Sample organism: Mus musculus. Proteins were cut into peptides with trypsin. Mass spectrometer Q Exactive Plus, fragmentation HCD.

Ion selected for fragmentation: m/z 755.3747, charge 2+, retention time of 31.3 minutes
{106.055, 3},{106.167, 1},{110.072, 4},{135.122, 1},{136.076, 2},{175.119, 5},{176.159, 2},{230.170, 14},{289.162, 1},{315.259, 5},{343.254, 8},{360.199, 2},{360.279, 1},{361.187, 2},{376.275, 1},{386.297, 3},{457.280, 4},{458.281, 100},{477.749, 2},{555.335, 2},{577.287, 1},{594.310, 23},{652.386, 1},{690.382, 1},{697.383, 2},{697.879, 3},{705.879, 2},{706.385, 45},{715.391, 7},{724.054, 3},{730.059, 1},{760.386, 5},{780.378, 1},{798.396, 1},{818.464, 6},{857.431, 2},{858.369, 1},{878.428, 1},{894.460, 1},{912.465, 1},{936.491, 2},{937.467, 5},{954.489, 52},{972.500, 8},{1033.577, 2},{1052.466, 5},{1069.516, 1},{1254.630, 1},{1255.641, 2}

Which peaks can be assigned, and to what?
175.119 y1 +R | 289.162 y2 +N | 360.199 y3 +A | 594.310 y5 +PH | 858.369 y7 +PS(ph) | 1052.466 y9 +PP | 343.254 b1 +(tmt)-L | 458.281 b2 +D | 555.335 b3 +P | 652.386 b4 +P | 577.287 y5-NH3 | 760.386 y7-H3PO4 | 857.431 y8-H3PO4 | 954.489 y9-H3PO4 | 477.749 y9-H3PO4(2+) | 1069.516 y10-H3PO4 | 818.464 b6-H3PO4 | 315.259 a1 | 706.385 parent-H3PO4(2+) | 110.072 imm H | 230.170 cleaved tag

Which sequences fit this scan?
(tmt)-LDPPPS(ph)PHANR
Confidence: near certain

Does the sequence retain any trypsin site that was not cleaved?
No missed cleavages.

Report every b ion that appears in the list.
b1, b2, b3 and b4.

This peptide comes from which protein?
Arf-GAP with GTPase, ANK repeat and PH domain-containing protein 1 (Agap1, Q8BXK8), residues 516 to 526.